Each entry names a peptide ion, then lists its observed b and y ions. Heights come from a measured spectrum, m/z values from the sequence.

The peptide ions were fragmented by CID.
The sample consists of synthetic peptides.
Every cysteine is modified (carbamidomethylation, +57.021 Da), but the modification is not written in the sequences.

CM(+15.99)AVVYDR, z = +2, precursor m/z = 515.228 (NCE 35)
<pre>
175.1190 | 86 <y1>
290.1459 | 111 <y2>
308.0733 | 293 <b2>
326.1767 | 1 <y5²⁺>
379.1104 | 274 <b3>
435.2129 | 27 <y7²⁺>
453.2092 | 562 <y3>
478.1789 | 410 <b4>
552.2776 | 1000 <y4>
577.2473 | 161 <b5>
651.3461 | 409 <y5>
722.3832 | 939 <y6>
740.3106 | 46 <b6>
855.3375 | 83 <b7>
869.4186 | 27 <y7>
</pre>

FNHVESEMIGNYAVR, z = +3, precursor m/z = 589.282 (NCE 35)
<pre>
173.1159 | 20 <y3²⁺>
175.1190 | 41 <y1>
200.0924 | 17 <b3²⁺>
254.6475 | 30 <y4²⁺>
262.1186 | 12 <b2>
274.1874 | 66 <y2>
311.6690 | 44 <y5²⁺>
314.1479 | 67 <b5²⁺>
340.1797 | 43 <y6²⁺>
345.2245 | 103 <y3>
396.7218 | 117 <y7²⁺>
399.1775 | 46 <b3>
462.2420 | 72 <y8²⁺>
487.7055 | 327 <b8²⁺>
508.2878 | 172 <y4>
526.7633 | 123 <y9²⁺>
544.2475 | 906 <b9²⁺>
570.2793 | 673 <y10²⁺>
622.3307 | 240 <y5>
627.2885 | 66 <b5>
629.7797 | 124 <b11²⁺>
679.3522 | 1000 <y6>
684.3348 | 26 <y12²⁺>
711.3113 | 140 <b12²⁺>
714.3206 | 50 <b6>
746.8299 | 169 <b13²⁺>
752.8643 | 83 <y13²⁺>
792.4363 | 234 <y7>
796.3641 | 227 <b14²⁺>
809.8857 | 26 <y14²⁺>
843.3632 | 75 <b7>
923.4767 | 31 <y8>
974.4036 | 293 <b8>
1087.4877 | 37 <b9>
1144.5092 | 26 <b10>
1258.5521 | 4 <b11>
</pre>

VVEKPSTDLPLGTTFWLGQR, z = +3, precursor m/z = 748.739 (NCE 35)
<pre>
237.1452 | 1 <y4²⁺>
277.1708 | 4 <b5²⁺>
303.1775 | 99 <y2>
320.6869 | 1 <b6²⁺>
328.1867 | 29 <b3>
330.1848 | 5 <y5²⁺>
360.1990 | 633 <y3>
371.2107 | 6 <b7²⁺>
428.7242 | 13 <b8²⁺>
454.2429 | 29 <y7²⁺>
456.2816 | 55 <b4>
473.2831 | 414 <y4>
485.2662 | 85 <b9²⁺>
504.7667 | 28 <y8²⁺>
533.2775 | 34 <y9²⁺>
553.3344 | 19 <b5>
590.3346 | 145 <b11²⁺>
618.8453 | 115 <b12²⁺>
638.3458 | 424 <y11²⁺>
640.3665 | 30 <b6>
659.3624 | 675 <y5>
669.3692 | 156 <b13²⁺>
694.8879 | 43 <y12²⁺>
719.8930 | 127 <b14²⁺>
741.4141 | 6 <b7>
752.4014 | 3 <y13²⁺>
793.4272 | 272 <b15²⁺>
806.4308 | 710 <y6>
846.4412 | 24 <y15²⁺>
856.4411 | 144 <b8>
886.4669 | 280 <b16²⁺>
894.9676 | 29 <y16²⁺>
907.4785 | 234 <y7>
943.0089 | 1000 <b17²⁺>
959.0151 | 20 <y17²⁺>
969.5251 | 889 <b9>
971.5197 | 436 <b18²⁺>
1008.5261 | 209 <y8>
1023.5364 | 87 <y18²⁺>
1035.5490 | 311 <b19²⁺>
1065.5476 | 272 <y9>
1066.5779 | 173 <b10>
1178.6317 | 32 <y10>
1179.6620 | 165 <b11>
1236.6835 | 39 <b12>
1275.6844 | 47 <y11>
1337.7311 | 14 <b13>
1388.7686 | 1 <y12>
1438.7788 | 6 <b14>
1585.8472 | 6 <b15>
1771.9265 | 1 <b16>
1942.0320 | 2 <b18>
</pre>

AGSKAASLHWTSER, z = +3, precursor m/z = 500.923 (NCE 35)
<pre>
175.1190 | 84 <y1>
196.1004 | 2 <y3²⁺>
208.1186 | 1 <b5²⁺>
216.0979 | 39 <b3>
287.1532 | 9 <b7²⁺>
304.1616 | 12 <y2>
339.6639 | 26 <y5²⁺>
343.6952 | 15 <b8²⁺>
344.1928 | 23 <b4>
391.1936 | 119 <y3>
408.1934 | 377 <y6²⁺>
412.2247 | 664 <b9²⁺>
415.2299 | 42 <b5>
464.7354 | 44 <y7²⁺>
486.2671 | 105 <b6>
492.2412 | 934 <y4>
505.2643 | 19 <b10²⁺>
508.2514 | 25 <y8²⁺>
543.7700 | 81 <y9²⁺>
555.7881 | 47 <b11²⁺>
573.2991 | 31 <b7>
579.2885 | 501 <y10²⁺>
599.3042 | 35 <b12²⁺>
643.3360 | 198 <y11²⁺>
663.8255 | 137 <b13²⁺>
678.3206 | 1000 <y5>
686.3832 | 521 <b8>
715.3628 | 57 <y13²⁺>
815.3795 | 54 <y6>
823.4421 | 109 <b9>
928.4636 | 7 <y7>
1009.5214 | 1 <b10>
1015.4955 | 5 <y8>
1086.5327 | 2 <y9>
1157.5698 | 4 <y10>
</pre>

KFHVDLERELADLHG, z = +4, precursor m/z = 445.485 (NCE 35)
<pre>
171.4375 | 2 <b4³⁺>
207.1184 | 14 <b3²⁺>
213.0982 | 94 <y2>
221.1082 | 6 <y4²⁺>
256.6268 | 45 <y5²⁺>
256.6526 | 45 <b4²⁺>
276.1707 | 9 <b2>
290.4887 | 3 <b7³⁺>
304.1629 | 2 <y8³⁺>
313.1689 | 15 <y6²⁺>
314.1661 | 127 <b5²⁺>
326.1823 | 525 <y3>
347.1771 | 6 <y9³⁺>
370.7081 | 31 <b6²⁺>
384.8718 | 46 <y10³⁺>
385.5366 | 46 <b9³⁺>
413.2296 | 185 <b3>
435.2294 | 24 <b7²⁺>
441.2092 | 1 <y4>
446.9103 | 2 <b11³⁺>
455.7407 | 131 <y8²⁺>
456.2369 | 131 <y12³⁺>
485.2527 | 594 <b12³⁺>
501.9232 | 82 <y13³⁺>
512.2463 | 96 <y5>
512.2980 | 96 <b4>
513.2800 | 42 <b8²⁺>
520.2620 | 292 <y9²⁺>
522.9473 | 18 <b13³⁺>
550.9460 | 896 <y14³⁺>
576.8040 | 510 <y10²⁺>
577.8013 | 530 <b9²⁺>
625.3304 | 138 <y6>
627.3250 | 15 <b5>
634.3175 | 1000 <y11²⁺>
634.3433 | 1000 <b10²⁺>
669.8619 | 15 <b11²⁺>
683.8517 | 71 <y12²⁺>
727.3754 | 193 <b12²⁺>
740.4090 | 1 <b6>
752.3812 | 2 <y13²⁺>
754.3730 | 8 <y7>
783.9174 | 3 <b13²⁺>
825.9153 | 1 <y14²⁺>
852.4468 | 3 <b14²⁺>
869.4516 | 1 <b7>
1039.5167 | 1 <y9>
1154.5953 | 2 <b9>
</pre>

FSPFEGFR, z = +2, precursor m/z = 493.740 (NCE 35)
<pre>
175.1190 | 6 <y1>
235.1077 | 86 <b2>
322.1874 | 3 <y2>
328.1635 | 1 <y5²⁺>
332.1605 | 2 <b3>
376.6899 | 1000 <y6²⁺>
379.2088 | 21 <y3>
420.2060 | 21 <y7²⁺>
479.2289 | 12 <b4>
508.2514 | 16 <y4>
608.2715 | 11 <b5>
655.3198 | 11 <y5>
665.2930 | 2 <b6>
752.3726 | 245 <y6>
812.3614 | 7 <b7>
839.4046 | 10 <y7>
</pre>

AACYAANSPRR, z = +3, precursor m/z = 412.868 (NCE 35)
<pre>
143.0815 | 54 <b2>
166.1137 | 1 <y2²⁺>
175.1190 | 1 <y1>
214.6400 | 4 <y3²⁺>
258.1561 | 5 <y4²⁺>
303.1122 | 111 <b3>
315.1775 | 12 <y5²⁺>
331.2201 | 1 <y2>
350.6961 | 66 <y6²⁺>
386.2146 | 159 <y7²⁺>
428.2728 | 1 <y3>
466.1755 | 14 <b4>
467.7463 | 401 <y8²⁺>
537.2126 | 13 <b5>
547.7617 | 1000 <y9²⁺>
583.2802 | 64 <y10²⁺>
608.2497 | 5 <b6>
629.3478 | 13 <y5>
722.2927 | 1 <b7>
771.4220 | 1 <y7>
809.3246 | 1 <b8>
934.4854 | 1 <y8>
</pre>

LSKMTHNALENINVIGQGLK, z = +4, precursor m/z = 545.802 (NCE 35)
<pre>
159.1128 | 1 <y3²⁺>
165.1128 | 1 <b3²⁺>
201.1234 | 11 <b2>
223.1421 | 3 <y4²⁺>
233.4600 | 8 <b6³⁺>
251.6528 | 3 <y5²⁺>
260.1969 | 13 <y2>
271.4743 | 3 <b7³⁺>
281.1569 | 4 <b5²⁺>
295.1533 | 1 <b8³⁺>
308.1949 | 177 <y6²⁺>
317.2183 | 28 <y3>
329.2183 | 7 <b3>
332.8480 | 5 <b9³⁺>
349.6863 | 8 <b6²⁺>
357.7291 | 78 <y7²⁺>
375.8622 | 13 <b10³⁺>
406.7078 | 12 <b7²⁺>
413.8765 | 33 <b11³⁺>
414.7505 | 165 <y8²⁺>
442.2263 | 159 <b8²⁺>
445.2769 | 51 <y4>
451.5712 | 136 <b12³⁺>
460.2588 | 12 <b4>
471.2926 | 41 <y9²⁺>
489.5855 | 572 <b13³⁺>
498.7684 | 50 <b9²⁺>
502.2984 | 970 <y5>
522.6083 | 746 <b14³⁺>
528.3140 | 107 <y10²⁺>
540.6337 | 5 <y15³⁺>
560.3030 | 42 <b15³⁺>
561.3065 | 46 <b5>
563.2897 | 35 <b10²⁺>
574.3162 | 10 <y16³⁺>
579.3102 | 39 <b16³⁺>
592.8353 | 13 <y11²⁺>
615.3824 | 824 <y6>
620.3112 | 682 <b11²⁺>
621.9963 | 65 <b17³⁺>
641.0035 | 47 <b18³⁺>
649.3774 | 9 <y12²⁺>
676.8532 | 428 <b12²⁺>
678.6982 | 69 <b19³⁺>
689.7054 | 41 <y19³⁺>
698.3654 | 31 <b6>
714.4509 | 188 <y7>
733.8746 | 1000 <b13²⁺>
741.9174 | 8 <y14²⁺>
783.4089 | 765 <b14²⁺>
810.4468 | 9 <y15²⁺>
812.4083 | 11 <b7>
828.4938 | 120 <y8>
860.9706 | 3 <y16²⁺>
868.4616 | 5 <b16²⁺>
932.4909 | 3 <b17²⁺>
941.5778 | 2 <y9>
961.0016 | 22 <b18²⁺>
990.5384 | 1 <y18²⁺>
996.5295 | 2 <b9>
</pre>

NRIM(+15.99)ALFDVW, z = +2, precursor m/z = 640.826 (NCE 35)
<pre>
205.0972 | 194 <y1>
271.1513 | 22 <b2>
304.1656 | 51 <y2>
358.1996 | 6 <b6²⁺>
384.2354 | 23 <b3>
419.1925 | 80 <y3>
431.7338 | 15 <b7²⁺>
489.2473 | 208 <b8²⁺>
531.2708 | 58 <b4>
538.7815 | 1000 <b9²⁺>
566.2609 | 145 <y4>
583.8050 | 20 <y9²⁺>
602.3079 | 24 <b5>
679.3450 | 19 <y5>
715.3920 | 229 <b6>
750.3821 | 61 <y6>
862.4604 | 209 <b7>
897.4175 | 17 <y7>
977.4873 | 188 <b8>
1010.5016 | 24 <y8>
1076.5558 | 746 <b9>
</pre>

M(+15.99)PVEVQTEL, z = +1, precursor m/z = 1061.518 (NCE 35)
<pre>
344.1638 | 65 <b3>
362.1922 | 9 <y3>
473.2065 | 218 <b4>
490.2508 | 62 <y4>
572.2748 | 429 <b5>
589.3192 | 69 <y5>
700.3334 | 445 <b6>
718.3618 | 76 <y6>
801.3811 | 308 <b7>
817.4302 | 60 <y7>
914.4829 | 31 <y8>
930.4237 | 1000 <b8>
</pre>

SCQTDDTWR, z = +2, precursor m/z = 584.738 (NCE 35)
<pre>
175.1190 | 21 <y1>
248.0699 | 372 <b2>
289.1401 | 8 <y4²⁺>
346.6536 | 2 <y5²⁺>
361.1983 | 135 <y2>
376.1285 | 120 <b3>
461.2067 | 87 <y7²⁺>
462.2459 | 161 <y3>
477.1762 | 122 <b4>
541.2220 | 117 <y8²⁺>
577.2729 | 241 <y4>
592.2031 | 22 <b5>
692.2998 | 313 <y5>
707.2301 | 112 <b6>
793.3475 | 689 <y6>
808.2778 | 72 <b7>
921.4061 | 1000 <y7>
994.3571 | 63 <b8>
1081.4368 | 2 <y8>
</pre>

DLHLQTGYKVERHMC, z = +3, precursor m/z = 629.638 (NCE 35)
<pre>
179.0485 | 19 <y1>
224.0776 | 2 <y3²⁺>
229.1183 | 22 <b2>
240.1343 | 1 <b4²⁺>
302.1281 | 12 <y4²⁺>
304.1635 | 2 <b5²⁺>
310.0890 | 43 <y2>
366.1772 | 193 <b3>
383.1981 | 3 <b7²⁺>
416.1837 | 53 <y6²⁺>
447.1479 | 30 <y3>
464.7298 | 20 <b8²⁺>
479.2613 | 56 <b4>
480.2311 | 51 <y7²⁺>
561.7628 | 39 <y8²⁺>
578.3115 | 58 <b10²⁺>
590.2735 | 94 <y9²⁺>
603.2490 | 252 <y4>
607.3198 | 135 <b5>
640.7974 | 101 <y10²⁺>
642.8328 | 11 <b11²⁺>
704.8267 | 227 <y11²⁺>
708.3675 | 38 <b6>
720.8834 | 43 <b12²⁺>
732.2916 | 179 <y5>
761.3687 | 1000 <y12²⁺>
765.3890 | 30 <b7>
789.4128 | 136 <b13²⁺>
829.8981 | 366 <y13²⁺>
831.3600 | 208 <y6>
854.9330 | 181 <b14²⁺>
886.4402 | 7 <y14²⁺>
928.4523 | 69 <b8>
959.4550 | 30 <y7>
1056.5472 | 23 <b9>
1122.5183 | 5 <y8>
1155.6157 | 3 <b10>
1179.5398 | 8 <y9>
1280.5874 | 5 <y10>
1284.6583 | 4 <b11>
1408.6460 | 2 <y11>
1440.7594 | 1 <b12>
</pre>

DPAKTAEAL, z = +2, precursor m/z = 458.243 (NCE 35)
<pre>
132.1019 | 68 <y1>
203.1390 | 261 <y2>
213.0870 | 103 <b2>
257.1370 | 1 <b5²⁺>
284.1241 | 144 <b3>
292.6556 | 7 <b6²⁺>
316.6843 | 2 <y6²⁺>
332.1816 | 60 <y3>
352.2029 | 16 <y7²⁺>
357.1768 | 42 <b7²⁺>
392.6954 | 648 <b8²⁺>
400.7292 | 227 <y8²⁺>
403.2187 | 23 <y4>
412.2191 | 120 <b4>
504.2664 | 99 <y5>
513.2667 | 33 <b5>
584.3038 | 143 <b6>
632.3614 | 218 <y6>
703.3985 | 277 <y7>
713.3464 | 567 <b7>
784.3835 | 1000 <b8>
800.4512 | 3 <y8>
</pre>